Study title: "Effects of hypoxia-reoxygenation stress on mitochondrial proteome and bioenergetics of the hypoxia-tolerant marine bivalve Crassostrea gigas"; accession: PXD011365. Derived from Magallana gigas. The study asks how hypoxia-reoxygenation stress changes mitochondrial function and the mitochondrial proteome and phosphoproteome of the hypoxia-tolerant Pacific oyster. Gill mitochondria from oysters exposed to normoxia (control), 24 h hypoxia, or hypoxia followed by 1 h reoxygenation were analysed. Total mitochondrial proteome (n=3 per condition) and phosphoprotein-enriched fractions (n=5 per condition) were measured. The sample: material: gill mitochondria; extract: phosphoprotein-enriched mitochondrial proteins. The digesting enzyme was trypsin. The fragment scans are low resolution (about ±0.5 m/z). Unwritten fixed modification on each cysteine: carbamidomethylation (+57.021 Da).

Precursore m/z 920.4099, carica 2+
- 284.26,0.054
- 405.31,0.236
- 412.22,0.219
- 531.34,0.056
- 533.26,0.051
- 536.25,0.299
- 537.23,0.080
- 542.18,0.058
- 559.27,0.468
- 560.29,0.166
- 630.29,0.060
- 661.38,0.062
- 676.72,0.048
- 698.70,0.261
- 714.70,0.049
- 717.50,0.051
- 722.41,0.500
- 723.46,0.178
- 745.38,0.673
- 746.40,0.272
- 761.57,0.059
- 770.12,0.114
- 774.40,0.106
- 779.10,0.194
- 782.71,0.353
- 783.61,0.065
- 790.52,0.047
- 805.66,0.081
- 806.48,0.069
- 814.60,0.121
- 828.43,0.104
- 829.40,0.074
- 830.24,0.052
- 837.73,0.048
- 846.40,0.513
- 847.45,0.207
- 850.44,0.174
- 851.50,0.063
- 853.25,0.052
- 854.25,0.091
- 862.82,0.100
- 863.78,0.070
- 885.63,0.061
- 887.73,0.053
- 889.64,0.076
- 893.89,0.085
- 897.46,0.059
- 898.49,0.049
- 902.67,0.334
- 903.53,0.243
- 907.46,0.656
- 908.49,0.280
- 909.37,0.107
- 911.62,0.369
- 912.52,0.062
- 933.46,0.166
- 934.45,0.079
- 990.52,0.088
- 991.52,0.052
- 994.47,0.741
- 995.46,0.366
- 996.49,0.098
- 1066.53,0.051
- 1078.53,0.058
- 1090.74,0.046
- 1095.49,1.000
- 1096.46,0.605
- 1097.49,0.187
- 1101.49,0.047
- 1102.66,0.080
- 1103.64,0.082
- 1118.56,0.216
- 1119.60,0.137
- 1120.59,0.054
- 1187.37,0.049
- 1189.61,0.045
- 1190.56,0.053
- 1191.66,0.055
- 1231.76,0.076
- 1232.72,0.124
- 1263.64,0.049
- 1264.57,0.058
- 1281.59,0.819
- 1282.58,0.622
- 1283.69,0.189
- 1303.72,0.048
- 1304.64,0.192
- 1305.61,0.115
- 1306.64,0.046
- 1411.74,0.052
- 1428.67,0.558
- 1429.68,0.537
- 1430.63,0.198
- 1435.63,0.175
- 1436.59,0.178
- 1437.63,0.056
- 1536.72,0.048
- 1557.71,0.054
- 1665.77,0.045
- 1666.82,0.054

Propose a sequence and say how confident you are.
DPAQFWTSGQWMTER
Confidence in the match: 99%

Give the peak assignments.
b3 = 284.26, y3 = 405.31, b4 = 412.22, a5 = 531.34, y4 = 536.25, y4 13C = 537.23, b5-NH3 = 542.18, b5 = 559.27, b5 13C = 560.29, a6 = 717.50, y5 = 722.41, y5 13C = 723.46, b6 = 745.38, b6 13C = 746.40, y12-H2O 2+ = 770.12, y12 2+ = 779.10, y13 2+ = 814.60, b7-H2O = 828.43, b7 = 846.40, b7 13C = 847.45, y6 = 850.44, y6 13C = 851.50, y7 = 907.46, y7 13C = 908.49, parent-H2O 2+ = 911.62, b8 = 933.46, b8 13C = 934.45, b9 = 990.52, b9 13C = 991.52, y8 = 994.47, y8 13C = 995.46, y9-NH3 = 1078.53, y9 = 1095.49, y9 13C = 1096.46, b10-NH3 = 1101.49, b10 = 1118.56, b10 13C = 1119.60, y10-H2O = 1263.64, y10-NH3 = 1264.57, y10 = 1281.59, y10 13C = 1282.58, b11 = 1304.64, b11 13C = 1305.61, y11 = 1428.67, y11 13C = 1429.68, b12 = 1435.63, b12 13C = 1436.59, b13 = 1536.72, b14 = 1665.77, b14 13C = 1666.82

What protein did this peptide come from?
Protein aidB (CGI_10017141, K1Q7J4), residues 228 to 242 (other genes whose proteins hold it: 1).

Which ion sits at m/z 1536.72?
m/z: 1536.72 | Ion: b13 | Description: the first 13 residues (DPAQFWTSGQWMT), charge 1+

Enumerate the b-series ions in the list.
b3, b4, b5, b6, b7, b8, b9, b10, b11, b12, b13 and b14.